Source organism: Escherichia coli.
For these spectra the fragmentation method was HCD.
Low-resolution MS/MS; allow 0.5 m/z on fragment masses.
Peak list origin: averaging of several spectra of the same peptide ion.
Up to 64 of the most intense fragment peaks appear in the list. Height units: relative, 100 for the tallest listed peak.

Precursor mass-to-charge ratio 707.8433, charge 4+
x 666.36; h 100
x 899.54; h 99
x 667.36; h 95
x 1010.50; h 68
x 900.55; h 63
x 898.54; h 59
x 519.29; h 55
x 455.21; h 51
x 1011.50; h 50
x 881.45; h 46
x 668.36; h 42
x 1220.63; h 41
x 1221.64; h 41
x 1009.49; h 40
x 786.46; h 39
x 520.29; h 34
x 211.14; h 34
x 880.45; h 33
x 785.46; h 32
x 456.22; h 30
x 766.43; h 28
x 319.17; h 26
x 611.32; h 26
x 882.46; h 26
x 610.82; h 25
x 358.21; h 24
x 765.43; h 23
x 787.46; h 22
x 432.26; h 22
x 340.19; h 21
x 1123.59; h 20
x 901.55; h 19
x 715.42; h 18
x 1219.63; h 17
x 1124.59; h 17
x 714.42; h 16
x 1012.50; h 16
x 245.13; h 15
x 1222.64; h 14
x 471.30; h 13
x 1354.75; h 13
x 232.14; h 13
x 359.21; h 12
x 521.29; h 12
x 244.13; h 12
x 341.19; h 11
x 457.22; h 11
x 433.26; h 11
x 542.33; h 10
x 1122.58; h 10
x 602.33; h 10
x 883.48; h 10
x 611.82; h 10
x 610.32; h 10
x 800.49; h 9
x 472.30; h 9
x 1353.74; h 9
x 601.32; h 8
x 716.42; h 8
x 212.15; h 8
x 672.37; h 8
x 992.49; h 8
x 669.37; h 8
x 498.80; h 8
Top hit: MQDYTLEADEGRDMM(ox)LLDALIQLK - 0.40; MQDYTLEADEGRDM(ox)MLLDALIQLK - 0.40; M(ox)QDYTLEADEGRDMMLLDALIQLK - 0.10
Same sequence; the site is what is uncertain.
From protein: Succinate dehydrogenase iron-sulfur subunit (sdhB, P07014)
Location: 20-43
Fragment matches for the first candidate:
* 232.14 = a2
* 611.32 = a5
* 800.49 = y7
* 881.45 = b7 or y15++